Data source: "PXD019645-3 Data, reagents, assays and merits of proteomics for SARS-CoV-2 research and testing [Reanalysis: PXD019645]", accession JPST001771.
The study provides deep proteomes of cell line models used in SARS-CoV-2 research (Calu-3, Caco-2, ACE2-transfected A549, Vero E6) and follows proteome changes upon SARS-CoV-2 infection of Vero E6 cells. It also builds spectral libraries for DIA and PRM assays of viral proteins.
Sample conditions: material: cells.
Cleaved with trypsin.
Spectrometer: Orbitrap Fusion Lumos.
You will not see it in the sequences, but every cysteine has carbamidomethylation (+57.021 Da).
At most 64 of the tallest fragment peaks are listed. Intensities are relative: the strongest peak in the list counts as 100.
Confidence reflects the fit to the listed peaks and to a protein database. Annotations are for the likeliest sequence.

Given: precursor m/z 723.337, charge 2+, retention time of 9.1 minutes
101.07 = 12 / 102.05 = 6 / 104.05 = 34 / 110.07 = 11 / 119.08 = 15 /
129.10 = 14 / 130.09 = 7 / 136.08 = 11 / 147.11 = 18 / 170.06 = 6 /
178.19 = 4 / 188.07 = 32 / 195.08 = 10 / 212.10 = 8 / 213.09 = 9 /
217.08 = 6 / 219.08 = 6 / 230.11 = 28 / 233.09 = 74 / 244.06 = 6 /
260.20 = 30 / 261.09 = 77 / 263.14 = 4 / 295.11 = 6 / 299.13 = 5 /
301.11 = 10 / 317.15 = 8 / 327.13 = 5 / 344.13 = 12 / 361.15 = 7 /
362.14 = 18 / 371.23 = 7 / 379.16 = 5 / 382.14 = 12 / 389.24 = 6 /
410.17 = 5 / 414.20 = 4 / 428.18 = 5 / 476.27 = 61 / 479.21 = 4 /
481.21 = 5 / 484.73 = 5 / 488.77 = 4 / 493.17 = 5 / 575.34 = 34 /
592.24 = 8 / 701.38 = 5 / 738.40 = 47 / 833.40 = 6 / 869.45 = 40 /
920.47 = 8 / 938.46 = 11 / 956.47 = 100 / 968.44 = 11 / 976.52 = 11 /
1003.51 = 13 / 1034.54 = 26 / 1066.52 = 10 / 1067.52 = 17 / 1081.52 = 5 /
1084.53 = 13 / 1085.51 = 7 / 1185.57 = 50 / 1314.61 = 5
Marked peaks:
y1 +K	147.11
y2 +L	260.20
y3 +E	389.24
y4 +S	476.27
y5 +V	575.34
y6 +Y	738.40
y7 +M	869.45
y8 +S	956.47
y9 +Q	1084.53
y10 +T	1185.57
y11 +E	1314.61
b2 +ME	261.09
b3 +T	362.14
y1-18	129.10
y1-17	130.09
y3-18	371.23
y8-18	938.46
y9-18	1066.52
y9-17	1067.52
b3-18	344.13
a2	233.09
internal-TQ-18	212.10
internal-SE	217.08
internal-SM	219.08
internal-TQ	230.11
internal-YV	263.14
internal-MY	295.11
internal-TQS-18	299.13
internal-TQS	317.15
internal-SMY	382.14
internal-YVSE	479.21
internal-SMYV	481.21
immonium Q	101.07
immonium E	102.05
immonium M	104.05
immonium Y	136.08
Sequence: METQSMYVSELK
Assignment confidence: 99%
Other candidates: none close
Modified residues: none
Theoretical neutral mass: 1444.6578 Da
Explained intensity: 77%
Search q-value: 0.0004
Neutral mass: 1444.659 Da
Stretches of unproven order: none